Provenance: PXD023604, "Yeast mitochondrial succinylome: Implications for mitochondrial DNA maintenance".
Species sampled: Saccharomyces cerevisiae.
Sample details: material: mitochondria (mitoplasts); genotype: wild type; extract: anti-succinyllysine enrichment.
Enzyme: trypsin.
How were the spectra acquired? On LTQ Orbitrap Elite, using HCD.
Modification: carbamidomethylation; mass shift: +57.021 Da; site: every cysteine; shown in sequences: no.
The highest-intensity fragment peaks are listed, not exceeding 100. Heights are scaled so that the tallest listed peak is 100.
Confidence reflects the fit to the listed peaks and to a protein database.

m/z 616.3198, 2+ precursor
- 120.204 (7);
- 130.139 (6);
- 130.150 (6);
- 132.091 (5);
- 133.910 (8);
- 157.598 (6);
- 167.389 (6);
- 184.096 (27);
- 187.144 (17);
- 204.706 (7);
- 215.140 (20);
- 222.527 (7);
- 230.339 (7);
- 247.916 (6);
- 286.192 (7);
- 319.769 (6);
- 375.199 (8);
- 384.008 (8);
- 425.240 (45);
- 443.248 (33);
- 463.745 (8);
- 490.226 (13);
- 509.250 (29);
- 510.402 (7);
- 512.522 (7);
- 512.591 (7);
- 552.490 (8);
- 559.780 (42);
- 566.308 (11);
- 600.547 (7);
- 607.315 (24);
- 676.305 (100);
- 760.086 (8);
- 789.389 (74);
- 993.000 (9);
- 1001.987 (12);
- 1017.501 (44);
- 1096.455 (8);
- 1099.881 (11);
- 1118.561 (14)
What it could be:
#1 LTK(succ)IWDAER [99%]
Mods: succinylation on K3; Calculated monoisotopic mass: 1230.6245 Da; Precursor mass error: +0.5 ppm; Matched intensity: 68%; Bonds covered: 6 of 8; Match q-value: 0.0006; Observed mass: 1230.625 Da
Labelled peaks: a2 = 187.144, b2 = 215.140, y3 = 375.199, b3-H2O = 425.240, b3 = 443.248, y4 = 490.226, y7(2+) = 509.250, y8(2+) = 559.780, parent-H2O(2+) = 607.315, y5 = 676.305, y6 = 789.389, y7 = 1017.501, y8 = 1118.561